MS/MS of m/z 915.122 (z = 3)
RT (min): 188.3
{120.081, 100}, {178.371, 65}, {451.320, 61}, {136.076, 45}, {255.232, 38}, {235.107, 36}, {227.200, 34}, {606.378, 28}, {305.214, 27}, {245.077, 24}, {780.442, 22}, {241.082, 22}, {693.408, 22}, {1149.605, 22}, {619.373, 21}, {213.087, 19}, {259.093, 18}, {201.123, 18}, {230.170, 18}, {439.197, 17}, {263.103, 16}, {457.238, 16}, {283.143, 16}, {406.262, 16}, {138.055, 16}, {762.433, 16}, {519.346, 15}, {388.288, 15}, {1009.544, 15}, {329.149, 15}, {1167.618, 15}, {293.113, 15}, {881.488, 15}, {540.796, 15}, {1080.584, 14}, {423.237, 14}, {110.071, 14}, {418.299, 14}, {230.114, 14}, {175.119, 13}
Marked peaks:
Imm-F	120.081
Imm-Y	136.076
whole tag	305.214
y2	329.149
b1	406.262
b2	519.346
b3	606.378
b4	693.408
b5-18	762.433
b5	780.442
b6	881.488
b7	1009.544
b8	1080.584
b9-18	1149.605
b9	1167.618
Putative IDs:
  (tmtpro)-TLSSSTQASIEIDSLYEGIDFY (90%)
Modifications: a TMTpro tag on the N-terminus
Calculated monoisotopic mass: 2742.3448 Da
Share of listed intensity explained: 40%
Backbone bonds with an ion: 10 of 21
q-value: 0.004
From protein: Heat shock cognate 71 kDa protein (Hspa8, P63017)
Precursor neutral mass: 2742.344 Da

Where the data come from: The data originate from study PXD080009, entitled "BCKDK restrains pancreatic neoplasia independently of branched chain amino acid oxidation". Source species: Mus musculus. Sample conditions: material: pancreas tissue; extract: phosphopeptide enrichment (Fe-NTA). Protease used: trypsin. Precursors were fragmented using HCD; instrument: Orbitrap Fusion Lumos.